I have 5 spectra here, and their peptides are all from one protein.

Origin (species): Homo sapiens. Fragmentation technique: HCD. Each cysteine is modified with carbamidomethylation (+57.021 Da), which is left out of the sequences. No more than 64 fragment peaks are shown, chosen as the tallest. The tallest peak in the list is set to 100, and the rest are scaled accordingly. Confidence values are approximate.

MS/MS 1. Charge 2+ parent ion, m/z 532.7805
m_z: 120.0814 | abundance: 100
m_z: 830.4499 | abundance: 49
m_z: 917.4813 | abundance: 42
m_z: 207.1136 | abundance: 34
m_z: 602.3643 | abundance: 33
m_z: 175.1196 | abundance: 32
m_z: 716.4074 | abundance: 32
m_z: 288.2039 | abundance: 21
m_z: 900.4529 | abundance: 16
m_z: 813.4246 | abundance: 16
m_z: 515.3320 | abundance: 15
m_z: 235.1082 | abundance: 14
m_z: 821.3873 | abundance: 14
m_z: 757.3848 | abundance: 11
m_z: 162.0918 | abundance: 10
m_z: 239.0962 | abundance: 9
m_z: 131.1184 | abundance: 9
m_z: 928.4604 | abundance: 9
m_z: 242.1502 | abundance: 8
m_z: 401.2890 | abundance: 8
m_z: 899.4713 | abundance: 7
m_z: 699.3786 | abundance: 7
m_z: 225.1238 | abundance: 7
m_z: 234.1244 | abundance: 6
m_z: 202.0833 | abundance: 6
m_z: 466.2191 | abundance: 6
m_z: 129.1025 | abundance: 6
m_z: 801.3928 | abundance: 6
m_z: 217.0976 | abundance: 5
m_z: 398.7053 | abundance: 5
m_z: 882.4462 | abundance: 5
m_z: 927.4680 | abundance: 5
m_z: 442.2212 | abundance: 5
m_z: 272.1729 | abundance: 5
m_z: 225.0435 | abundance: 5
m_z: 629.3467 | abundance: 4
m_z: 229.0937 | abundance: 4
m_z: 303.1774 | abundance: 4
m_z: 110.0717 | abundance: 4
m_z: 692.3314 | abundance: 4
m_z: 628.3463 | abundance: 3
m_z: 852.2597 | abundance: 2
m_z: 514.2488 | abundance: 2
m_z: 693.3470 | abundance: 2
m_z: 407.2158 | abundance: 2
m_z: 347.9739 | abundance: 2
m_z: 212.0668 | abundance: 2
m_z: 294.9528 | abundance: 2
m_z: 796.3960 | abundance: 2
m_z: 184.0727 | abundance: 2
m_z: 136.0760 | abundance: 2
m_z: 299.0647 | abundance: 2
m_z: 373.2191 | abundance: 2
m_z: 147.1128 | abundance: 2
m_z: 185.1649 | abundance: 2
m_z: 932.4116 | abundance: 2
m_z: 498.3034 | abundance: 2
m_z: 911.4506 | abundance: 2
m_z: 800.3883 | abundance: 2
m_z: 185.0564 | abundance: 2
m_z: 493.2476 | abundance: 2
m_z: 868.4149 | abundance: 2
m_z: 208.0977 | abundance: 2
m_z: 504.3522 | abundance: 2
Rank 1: FSNNSNLIR
Estimated confidence: 99%
Alternatives: none close
Peaks accounted for: y1 (175.1196) | y2 (288.2039) | y3 (401.2890) | y4 (515.3320) | y5 (602.3643) | y6 (716.4074) | y7 (830.4499) | y8 (917.4813) | b2 (235.1082) | y4-17 (498.3034) | y6-17 (699.3786) | y7-17 (813.4246) | y7-17^2 (407.2158) | y8-18 (899.4713) | y8-17 (900.4529) | b2-18 (217.0976) | a2 (207.1136) | int. SN-18 (184.0727) | int. SN (202.0833) | int. NN (229.0937) | imm. F (120.0814)

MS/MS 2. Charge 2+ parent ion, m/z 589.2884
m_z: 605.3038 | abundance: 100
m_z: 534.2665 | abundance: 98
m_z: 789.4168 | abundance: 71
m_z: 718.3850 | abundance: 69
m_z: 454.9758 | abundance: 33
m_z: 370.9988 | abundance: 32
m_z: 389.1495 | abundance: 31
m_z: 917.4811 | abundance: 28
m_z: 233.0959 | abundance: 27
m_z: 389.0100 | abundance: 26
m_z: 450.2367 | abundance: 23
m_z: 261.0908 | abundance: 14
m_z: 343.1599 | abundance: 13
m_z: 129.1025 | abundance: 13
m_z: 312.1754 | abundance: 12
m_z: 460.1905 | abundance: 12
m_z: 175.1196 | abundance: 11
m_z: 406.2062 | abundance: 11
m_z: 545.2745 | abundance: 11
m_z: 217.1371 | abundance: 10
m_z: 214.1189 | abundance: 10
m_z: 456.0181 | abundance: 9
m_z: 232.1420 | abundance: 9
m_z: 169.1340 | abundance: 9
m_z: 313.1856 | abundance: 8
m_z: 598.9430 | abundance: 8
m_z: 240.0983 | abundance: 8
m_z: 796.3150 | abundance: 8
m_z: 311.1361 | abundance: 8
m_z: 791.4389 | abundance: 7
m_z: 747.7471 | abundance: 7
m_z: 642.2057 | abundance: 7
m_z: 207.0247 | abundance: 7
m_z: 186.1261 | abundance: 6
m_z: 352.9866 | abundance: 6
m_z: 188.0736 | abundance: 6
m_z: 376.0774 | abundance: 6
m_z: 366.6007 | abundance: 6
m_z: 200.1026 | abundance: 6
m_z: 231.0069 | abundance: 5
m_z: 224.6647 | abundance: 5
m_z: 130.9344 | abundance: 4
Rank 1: MEQALAGASSGR
Estimated confidence: 99%
Alternatives: none close
Peaks accounted for: y1 (175.1196) | y2 (232.1420) | y4 (406.2062) | y6 (534.2665) | y7 (605.3038) | y8 (718.3850) | y9 (789.4168) | y10 (917.4811) | b2 (261.0908) | b3 (389.1495) | b4 (460.1905) | y10-18^2 (450.2367) | a2 (233.0959) | int. QA (200.1026) | int. QAL (313.1856)

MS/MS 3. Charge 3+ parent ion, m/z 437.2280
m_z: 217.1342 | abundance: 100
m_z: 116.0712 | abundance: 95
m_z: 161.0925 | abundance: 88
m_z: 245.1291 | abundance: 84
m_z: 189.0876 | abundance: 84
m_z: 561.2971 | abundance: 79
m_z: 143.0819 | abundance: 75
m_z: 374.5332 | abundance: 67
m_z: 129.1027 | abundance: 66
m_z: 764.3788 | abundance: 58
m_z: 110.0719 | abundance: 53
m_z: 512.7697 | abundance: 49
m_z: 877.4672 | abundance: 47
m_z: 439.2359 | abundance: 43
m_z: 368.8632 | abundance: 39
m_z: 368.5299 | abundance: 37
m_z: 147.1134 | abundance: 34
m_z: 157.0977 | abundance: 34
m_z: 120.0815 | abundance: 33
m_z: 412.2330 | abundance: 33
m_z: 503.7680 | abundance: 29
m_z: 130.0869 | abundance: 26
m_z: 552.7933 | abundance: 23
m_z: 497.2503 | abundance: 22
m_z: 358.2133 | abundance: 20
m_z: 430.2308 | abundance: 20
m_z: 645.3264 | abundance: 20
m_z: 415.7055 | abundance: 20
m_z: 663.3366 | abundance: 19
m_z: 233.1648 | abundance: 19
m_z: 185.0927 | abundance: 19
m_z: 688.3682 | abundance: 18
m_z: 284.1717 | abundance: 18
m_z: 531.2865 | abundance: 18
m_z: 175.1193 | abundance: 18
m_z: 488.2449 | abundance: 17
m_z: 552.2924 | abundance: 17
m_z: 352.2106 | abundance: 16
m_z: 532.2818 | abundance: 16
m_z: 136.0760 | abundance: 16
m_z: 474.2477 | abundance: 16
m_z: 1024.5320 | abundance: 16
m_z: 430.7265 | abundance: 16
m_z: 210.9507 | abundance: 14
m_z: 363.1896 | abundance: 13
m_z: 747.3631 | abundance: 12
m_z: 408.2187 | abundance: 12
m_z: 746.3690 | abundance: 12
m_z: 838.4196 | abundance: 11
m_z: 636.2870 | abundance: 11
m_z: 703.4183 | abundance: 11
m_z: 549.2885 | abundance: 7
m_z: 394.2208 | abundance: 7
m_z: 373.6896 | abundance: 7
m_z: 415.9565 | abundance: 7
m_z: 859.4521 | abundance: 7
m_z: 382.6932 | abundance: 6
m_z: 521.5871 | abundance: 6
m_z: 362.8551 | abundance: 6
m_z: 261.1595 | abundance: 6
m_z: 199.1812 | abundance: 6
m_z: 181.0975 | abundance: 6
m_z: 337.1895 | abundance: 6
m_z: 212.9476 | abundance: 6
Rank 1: STPFLTNHGAHK
Estimated confidence: 99%
Alternatives: none close
Peaks accounted for: y1 (147.1134) | y2 (284.1717) | y4 (412.2330) | y5 (549.2885) | y6 (663.3366) | y7 (764.3788) | y7^2 (382.6932) | y8 (877.4672) | y8^2 (439.2359) | y9 (1024.5320) | y9^2 (512.7697) | y10^2 (561.2971) | y10^3 (374.5332) | y11^3 (408.2187) | b2 (189.0876) | y1-18 (129.1027) | y1-17 (130.0869) | y4-18 (394.2208) | y7-18 (746.3690) | y7-17 (747.3631) | y7-18^2 (373.6896) | y8-18 (859.4521) | y8-18^2 (430.2308) | y8-17^2 (430.7265) | y9-18^2 (503.7680) | y10-18^2 (552.2924) | a2 (161.0925) | int. PF-28 (217.1342) | int. FL-28 (233.1648) | int. PF (245.1291) | int. FL (261.1595) | int. PFL (358.2133) | imm. H (110.0719) | imm. F (120.0815) | y10-18^2 isotope (552.7933)

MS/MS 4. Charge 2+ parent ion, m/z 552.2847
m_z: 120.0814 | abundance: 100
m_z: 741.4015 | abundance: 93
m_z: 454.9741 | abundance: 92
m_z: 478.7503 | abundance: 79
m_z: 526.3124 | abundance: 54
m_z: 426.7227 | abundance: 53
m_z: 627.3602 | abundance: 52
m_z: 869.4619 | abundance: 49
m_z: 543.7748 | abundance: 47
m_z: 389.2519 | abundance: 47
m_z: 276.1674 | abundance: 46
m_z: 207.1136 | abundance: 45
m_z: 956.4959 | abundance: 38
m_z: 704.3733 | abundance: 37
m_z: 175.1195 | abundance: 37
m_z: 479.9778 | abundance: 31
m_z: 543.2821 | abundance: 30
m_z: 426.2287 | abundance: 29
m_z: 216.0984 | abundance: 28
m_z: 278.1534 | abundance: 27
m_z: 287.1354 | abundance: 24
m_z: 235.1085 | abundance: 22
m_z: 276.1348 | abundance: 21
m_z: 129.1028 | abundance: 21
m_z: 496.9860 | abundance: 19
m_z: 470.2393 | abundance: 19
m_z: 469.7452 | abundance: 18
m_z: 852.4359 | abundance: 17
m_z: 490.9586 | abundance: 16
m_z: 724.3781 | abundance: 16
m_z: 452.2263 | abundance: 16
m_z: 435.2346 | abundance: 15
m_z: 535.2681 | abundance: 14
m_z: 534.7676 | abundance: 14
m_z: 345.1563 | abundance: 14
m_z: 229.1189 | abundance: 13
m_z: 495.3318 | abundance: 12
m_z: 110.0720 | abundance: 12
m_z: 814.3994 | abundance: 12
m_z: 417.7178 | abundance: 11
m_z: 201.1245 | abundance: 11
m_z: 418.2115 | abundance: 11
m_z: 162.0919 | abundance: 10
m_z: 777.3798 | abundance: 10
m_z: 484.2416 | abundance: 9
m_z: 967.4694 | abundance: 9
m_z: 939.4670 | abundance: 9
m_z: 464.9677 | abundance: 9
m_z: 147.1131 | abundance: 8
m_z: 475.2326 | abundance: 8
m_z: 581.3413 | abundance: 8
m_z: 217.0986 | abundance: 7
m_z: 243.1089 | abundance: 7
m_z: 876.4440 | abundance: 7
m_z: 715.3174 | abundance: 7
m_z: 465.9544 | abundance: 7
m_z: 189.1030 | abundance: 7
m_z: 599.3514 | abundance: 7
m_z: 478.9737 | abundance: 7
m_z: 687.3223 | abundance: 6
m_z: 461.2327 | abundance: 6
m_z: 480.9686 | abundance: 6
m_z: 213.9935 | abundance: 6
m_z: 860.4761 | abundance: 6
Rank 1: FSQNTHLTR
Estimated confidence: 99%
Alternatives: none close
Peaks accounted for: y1 (175.1195) | y2 (276.1674) | y3 (389.2519) | y4 (526.3124) | y5 (627.3602) | y6 (741.4015) | y7 (869.4619) | y7^2 (435.2346) | y8 (956.4959) | y8^2 (478.7503) | b2 (235.1085) | b6 (715.3174) | y6-17 (724.3781) | y7-17 (852.4359) | y7-18^2 (426.2287) | y7-17^2 (426.7227) | y8-17 (939.4670) | y8-18^2 (469.7452) | y8-17^2 (470.2393) | b2-18 (217.0986) | b3-18 (345.1563) | a2 (207.1136) | a6 (687.3223) | precursor-18^2 (543.2821) | precursor-17^2 (543.7748) | int. SQ (216.0984) | int. QN (243.1089) | imm. H (110.0720) | imm. F (120.0814)

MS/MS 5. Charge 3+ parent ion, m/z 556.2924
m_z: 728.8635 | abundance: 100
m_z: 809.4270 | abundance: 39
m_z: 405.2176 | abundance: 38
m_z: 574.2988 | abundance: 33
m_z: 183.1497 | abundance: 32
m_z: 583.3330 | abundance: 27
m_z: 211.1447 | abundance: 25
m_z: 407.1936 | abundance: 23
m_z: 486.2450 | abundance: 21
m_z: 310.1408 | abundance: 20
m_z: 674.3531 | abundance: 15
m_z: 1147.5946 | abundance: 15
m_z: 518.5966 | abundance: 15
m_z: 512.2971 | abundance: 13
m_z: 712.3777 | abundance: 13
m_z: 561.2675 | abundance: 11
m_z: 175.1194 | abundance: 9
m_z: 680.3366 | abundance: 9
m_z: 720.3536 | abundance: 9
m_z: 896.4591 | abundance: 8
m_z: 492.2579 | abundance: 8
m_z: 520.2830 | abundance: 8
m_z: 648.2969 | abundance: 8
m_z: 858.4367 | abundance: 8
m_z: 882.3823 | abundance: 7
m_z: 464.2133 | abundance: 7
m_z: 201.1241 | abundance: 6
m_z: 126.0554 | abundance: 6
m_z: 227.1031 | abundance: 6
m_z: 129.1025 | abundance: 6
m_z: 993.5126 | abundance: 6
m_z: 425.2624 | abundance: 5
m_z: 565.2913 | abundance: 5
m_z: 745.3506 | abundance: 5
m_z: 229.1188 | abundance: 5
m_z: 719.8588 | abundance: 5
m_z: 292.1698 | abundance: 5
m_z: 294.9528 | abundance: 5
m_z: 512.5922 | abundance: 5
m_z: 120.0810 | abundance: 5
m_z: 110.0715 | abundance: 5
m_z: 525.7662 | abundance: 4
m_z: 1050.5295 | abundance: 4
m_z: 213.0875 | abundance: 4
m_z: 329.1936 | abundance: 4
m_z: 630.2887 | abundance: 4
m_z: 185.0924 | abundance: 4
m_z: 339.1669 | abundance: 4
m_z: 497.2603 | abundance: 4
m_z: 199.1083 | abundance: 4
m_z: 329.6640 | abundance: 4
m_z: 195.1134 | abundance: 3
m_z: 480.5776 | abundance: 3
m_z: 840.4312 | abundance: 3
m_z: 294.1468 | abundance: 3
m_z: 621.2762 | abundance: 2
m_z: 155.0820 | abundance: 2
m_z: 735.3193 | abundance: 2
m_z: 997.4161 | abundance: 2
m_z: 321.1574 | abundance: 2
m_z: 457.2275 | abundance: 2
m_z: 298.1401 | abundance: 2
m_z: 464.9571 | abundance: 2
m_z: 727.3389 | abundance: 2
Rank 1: LPPPDPGPSPEASHLR
Estimated confidence: 99%
Alternatives: none close
Peaks accounted for: y1 (175.1194) | y3 (425.2624) | y4 (512.2971) | y5 (583.3330) | y5^2 (292.1698) | y6 (712.3777) | y7 (809.4270) | y7^2 (405.2176) | y8 (896.4591) | y9 (993.5126) | y9^2 (497.2603) | y10 (1050.5295) | y10^2 (525.7662) | y11 (1147.5946) | y11^2 (574.2988) | y13^2 (680.3366) | y14^2 (728.8635) | y14^3 (486.2450) | y15^3 (518.5966) | b2 (211.1447) | b5 (520.2830) | b7 (674.3531) | b9 (858.4367) | y11-18^2 (565.2913) | y14-18^2 (719.8588) | y14-17^2 (720.3536) | b9-18 (840.4312) | a2 (183.1497) | int. PG (155.0820) | int. PS (185.0924) | int. PP (195.1134) | int. PE-28 (199.1083) | int. PD (213.0875) | int. PE (227.1031) | int. PEA (298.1401) | int. PPD (310.1408) | int. PGPS (339.1669) | int. PPPD (407.1936) | int. PPDPG (464.2133) | int. PPPDPG (561.2675) | imm. H (110.0715)

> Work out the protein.
Zinc finger protein 263 (ZNF263, O14978).

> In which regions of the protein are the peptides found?
LPPPDPGPSPEASHLR (28-43), MEQALAGASSGR (353-364), FSNNSNLIR (387-395), FSQNTHLTR (443-451), STPFLTNHGAHK (558-569).

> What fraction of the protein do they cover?
58 of 683 amino acid residues (8%).